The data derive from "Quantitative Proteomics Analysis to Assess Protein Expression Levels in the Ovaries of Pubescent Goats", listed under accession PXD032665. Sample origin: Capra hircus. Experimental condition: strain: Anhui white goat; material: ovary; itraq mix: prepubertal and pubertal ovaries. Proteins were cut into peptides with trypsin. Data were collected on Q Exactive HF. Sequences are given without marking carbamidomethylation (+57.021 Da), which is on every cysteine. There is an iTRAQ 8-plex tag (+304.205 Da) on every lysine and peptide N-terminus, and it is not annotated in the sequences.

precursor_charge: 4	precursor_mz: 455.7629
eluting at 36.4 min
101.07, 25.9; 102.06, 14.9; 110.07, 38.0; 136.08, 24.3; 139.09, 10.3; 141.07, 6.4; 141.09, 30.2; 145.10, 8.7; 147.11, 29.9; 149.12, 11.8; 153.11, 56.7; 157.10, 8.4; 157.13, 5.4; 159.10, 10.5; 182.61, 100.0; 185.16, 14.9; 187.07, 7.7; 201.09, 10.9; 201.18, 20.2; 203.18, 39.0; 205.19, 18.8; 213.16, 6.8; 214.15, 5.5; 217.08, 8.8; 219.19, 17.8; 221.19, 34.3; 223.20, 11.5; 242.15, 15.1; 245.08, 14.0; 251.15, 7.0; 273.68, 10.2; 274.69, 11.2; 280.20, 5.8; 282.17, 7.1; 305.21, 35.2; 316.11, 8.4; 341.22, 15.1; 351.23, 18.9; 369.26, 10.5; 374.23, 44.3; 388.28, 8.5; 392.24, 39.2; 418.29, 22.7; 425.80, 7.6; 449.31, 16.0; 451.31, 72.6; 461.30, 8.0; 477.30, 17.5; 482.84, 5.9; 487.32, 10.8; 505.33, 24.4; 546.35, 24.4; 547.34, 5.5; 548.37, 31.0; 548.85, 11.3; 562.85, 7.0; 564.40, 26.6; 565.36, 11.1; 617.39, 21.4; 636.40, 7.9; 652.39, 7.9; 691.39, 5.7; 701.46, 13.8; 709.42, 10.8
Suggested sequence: SLADEAEVHLK 0.99
Mods: only the fixed ones
Protein's organism: Capra hircus
Measured neutral mass: 1819.022 Da
Stretches of unproven order: A3-D4, E5-V8
Peaks accounted for: 451.31 = y1; 392.24 = b1; 110.07 = immonium H; 548.37 = a3; 564.40 = y2; 505.33 = b2; 351.23 = y3++; 102.06 = immonium E; 701.46 = y3; 487.32 = b2-H2O; 316.11 = internal-ADE; 691.39 = b4